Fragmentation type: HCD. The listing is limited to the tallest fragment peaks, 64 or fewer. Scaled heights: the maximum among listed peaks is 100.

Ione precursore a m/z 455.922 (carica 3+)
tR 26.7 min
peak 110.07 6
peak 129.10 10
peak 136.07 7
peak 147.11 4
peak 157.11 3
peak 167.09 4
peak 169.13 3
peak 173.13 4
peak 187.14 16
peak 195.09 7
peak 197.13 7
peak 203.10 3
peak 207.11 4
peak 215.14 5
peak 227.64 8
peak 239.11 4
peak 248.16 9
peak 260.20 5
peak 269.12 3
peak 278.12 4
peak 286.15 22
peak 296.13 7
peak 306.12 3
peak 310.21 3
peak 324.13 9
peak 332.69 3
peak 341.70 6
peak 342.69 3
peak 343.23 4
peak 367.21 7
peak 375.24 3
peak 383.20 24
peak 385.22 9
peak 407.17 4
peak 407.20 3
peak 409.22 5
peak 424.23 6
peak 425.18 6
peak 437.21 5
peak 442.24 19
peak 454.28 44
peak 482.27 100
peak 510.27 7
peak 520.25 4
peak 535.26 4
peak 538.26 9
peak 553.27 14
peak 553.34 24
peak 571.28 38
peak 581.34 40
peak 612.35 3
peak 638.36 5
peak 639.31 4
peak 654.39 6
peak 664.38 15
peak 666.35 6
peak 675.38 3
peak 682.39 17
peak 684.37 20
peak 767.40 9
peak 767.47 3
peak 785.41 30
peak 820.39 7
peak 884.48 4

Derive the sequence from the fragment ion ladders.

For the precursor at m/z 455.922 in charge state 3+, the neutral mass is 1364.744 Da.

y series, read from the C-terminus, starting from water plus a proton (19.018):
y1 147.11: +128.09 = K
y2 248.16: +101.05 = T
y3 385.22: +137.06 = H
y4 442.24: +57.02 = G
y5 571.28: +129.04 = E
y6 684.37: +113.09 = L/I
y7 785.41: +101.04 = T
y8 884.48: +99.07 = V
From the final y ion to the whole peptide (MH+): 481.27 = an unresolved gap

b series, N-terminal end first, starting from the mass of a proton (1.007):
b2 286.15: +285.14 = possibly E + R, or V + W (order not shown)
b3 383.20: +97.05 = P
b4 482.27: +99.07 = V
b5 581.34: +99.07 = V
b6 682.39: +101.05 = T

Combined: (285.14 Da)PVVTLEGHTK. These steps give only the mass of each gap. Leu and Ile weigh the same, so both are written L.

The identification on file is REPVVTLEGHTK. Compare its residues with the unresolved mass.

285.14: RE, 285.144 by calculation
Total: 1364.741 Da calculated, 1364.744 Da from the precursor.

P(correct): 99%
Fragment ions:
mz,ion
482.27,b4
454.28,a4
581.34,b5
571.28,y5
785.41,y7
383.20,b3
553.34,a5
286.15,b2
684.37,y6
442.24,y4
682.39,b6
187.14,internal-TL-CO
664.38,b6-H2O
553.27,y5-H2O
129.10,y1-H2O
324.13,internal-EGH
767.40,y7-H2O
385.22,y3
248.16,y2
195.09,internal-GH
296.13,internal-GHT
367.21,y3-H2O
197.13,internal-PV
424.23,y4-H2O
425.18,internal-EGHT
654.39,a6
110.07,imm(H)
666.35,y6-H2O
341.70,b6(2+)
215.14,internal-TL
437.21,internal-LEGH
147.11,y1
239.11,internal-HT
278.12,internal-GHT-H2O
167.09,internal-GH-CO
884.48,y8
342.69,y6(2+)
306.12,internal-EGH-H2O
332.69,b6-H2O(2+)
169.13,internal-PV-CO
269.12,b2-NH3